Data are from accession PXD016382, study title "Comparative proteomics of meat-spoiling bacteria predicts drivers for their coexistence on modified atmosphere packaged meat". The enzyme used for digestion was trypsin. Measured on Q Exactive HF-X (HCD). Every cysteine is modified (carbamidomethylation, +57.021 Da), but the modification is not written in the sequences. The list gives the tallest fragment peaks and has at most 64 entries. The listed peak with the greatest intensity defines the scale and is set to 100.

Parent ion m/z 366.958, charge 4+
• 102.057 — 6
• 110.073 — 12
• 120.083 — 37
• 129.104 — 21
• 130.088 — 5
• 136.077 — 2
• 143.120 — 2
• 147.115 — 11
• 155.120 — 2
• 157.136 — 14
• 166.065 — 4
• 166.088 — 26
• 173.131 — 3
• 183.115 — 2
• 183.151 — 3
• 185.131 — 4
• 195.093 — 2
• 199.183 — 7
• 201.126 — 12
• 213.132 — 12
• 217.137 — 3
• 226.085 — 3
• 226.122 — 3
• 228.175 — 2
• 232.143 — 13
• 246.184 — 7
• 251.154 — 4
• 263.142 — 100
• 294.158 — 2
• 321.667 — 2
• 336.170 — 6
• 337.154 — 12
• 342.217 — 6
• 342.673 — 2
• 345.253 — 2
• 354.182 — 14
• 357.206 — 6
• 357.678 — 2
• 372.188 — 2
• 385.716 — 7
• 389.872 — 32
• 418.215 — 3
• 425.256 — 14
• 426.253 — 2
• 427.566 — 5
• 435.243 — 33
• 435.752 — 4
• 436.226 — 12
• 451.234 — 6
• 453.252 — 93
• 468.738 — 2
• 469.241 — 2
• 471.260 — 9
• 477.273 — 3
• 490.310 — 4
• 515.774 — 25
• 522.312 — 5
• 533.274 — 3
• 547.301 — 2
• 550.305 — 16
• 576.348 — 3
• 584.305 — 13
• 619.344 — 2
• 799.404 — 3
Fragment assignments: 232.143 = y2 +GR; 515.774 = y9++; 584.305 = y10++ +H; 389.872 = y10+++; 427.566 = y11+++ +I; 185.131 = b2 +AL; 157.136 = a2; 102.057 = E immonium; 110.073 = H immonium
Rank 1: ALIHGLIRDEDGR - 90%
Mods: none
Calculated mass: 1463.7845 Da
Protein match: Valine--tRNA ligase (valS, A0AAW9KDL0)
Protein positions: 511-523
Measured neutral mass: 1463.803 Da